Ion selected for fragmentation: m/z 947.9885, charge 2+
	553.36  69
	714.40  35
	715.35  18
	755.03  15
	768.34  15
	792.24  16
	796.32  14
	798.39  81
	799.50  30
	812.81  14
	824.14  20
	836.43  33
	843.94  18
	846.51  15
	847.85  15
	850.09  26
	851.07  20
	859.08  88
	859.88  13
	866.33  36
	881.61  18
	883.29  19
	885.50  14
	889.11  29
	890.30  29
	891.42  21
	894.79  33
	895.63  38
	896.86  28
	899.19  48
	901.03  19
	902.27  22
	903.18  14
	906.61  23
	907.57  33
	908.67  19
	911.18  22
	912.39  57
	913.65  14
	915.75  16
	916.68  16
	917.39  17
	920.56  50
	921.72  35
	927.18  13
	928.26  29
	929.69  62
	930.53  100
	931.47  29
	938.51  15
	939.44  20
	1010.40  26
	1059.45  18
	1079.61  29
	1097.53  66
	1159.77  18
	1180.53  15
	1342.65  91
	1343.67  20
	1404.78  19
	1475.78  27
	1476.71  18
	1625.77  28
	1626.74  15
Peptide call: IRPADPSVSSSPPLAQLC(cam) (confidence 0.99)
Modifications: carbamidomethylation on C18 | Mass error: +0.3 ppm | Explained intensity: 36% | Bonds covered: 8 of 17 | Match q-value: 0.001 | Observed mass: 1893.962 Da | Stretches of unproven order: I1-R2, P3-D5, P6-V8, P12-L14, Q16-L17
Peaks accounted for: b5 553.36, y7 798.39, y7 13C 799.50, b8 836.43, b17++ 859.08, y8 885.50, b10 1010.40, y10 1059.45, b11-H2O 1079.61, b11 1097.53, y13 1342.65, y13 13C 1343.67, b14 1404.78, b15 1475.78, b15 13C 1476.71, y16 1625.77, y16 13C 1626.74

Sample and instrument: Digestion enzyme: trypsin. Precursors were fragmented using CID. Expect fragment mass errors of up to 0.5 m/z.